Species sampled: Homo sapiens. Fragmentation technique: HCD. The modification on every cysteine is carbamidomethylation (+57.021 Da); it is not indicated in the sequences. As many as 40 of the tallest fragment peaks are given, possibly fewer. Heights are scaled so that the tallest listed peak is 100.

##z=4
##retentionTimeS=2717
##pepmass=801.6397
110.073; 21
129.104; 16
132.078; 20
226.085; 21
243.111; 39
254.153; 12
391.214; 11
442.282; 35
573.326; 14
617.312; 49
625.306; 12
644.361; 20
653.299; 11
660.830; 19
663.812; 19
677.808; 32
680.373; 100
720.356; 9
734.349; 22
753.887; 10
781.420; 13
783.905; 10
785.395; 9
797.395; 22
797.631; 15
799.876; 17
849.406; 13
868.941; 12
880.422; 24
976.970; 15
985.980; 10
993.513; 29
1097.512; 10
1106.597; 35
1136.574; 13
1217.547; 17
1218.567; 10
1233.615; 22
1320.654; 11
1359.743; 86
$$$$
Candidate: SHREDLAYMNHIMVSVSPPEEHAMPIGR (good, 90%)
Modifications: none | Elemental formula: C137H215N41O42S3 | Calculated monoisotopic mass: 3202.5110 Da | Mass error: +5.8 ppm | Matched intensity: 46% | Source protein: Transcription factor ETV6 (ETV6, P41212) | Species: Homo sapiens
Fragment ions: immonium H at 110.07, y7^2+ at 391.21, y4 at 442.28, y5 at 573.33, y11^2+ at 617.31, y6 at 644.36, y12^2+ at 660.83, b11^2+ at 677.81, b6-H2O at 720.36, b12^2+ at 734.35, y14^2+ at 753.89, y7 at 781.42, parent-NH3^4+ at 797.40, b13^2+ at 799.88, b14^2+ at 849.41, y16^2+ at 868.94, b17-H2O^2+ at 976.97, b17^2+ at 985.98, y10 at 1136.57, b10 at 1217.55, y11 at 1233.62, y12 at 1320.65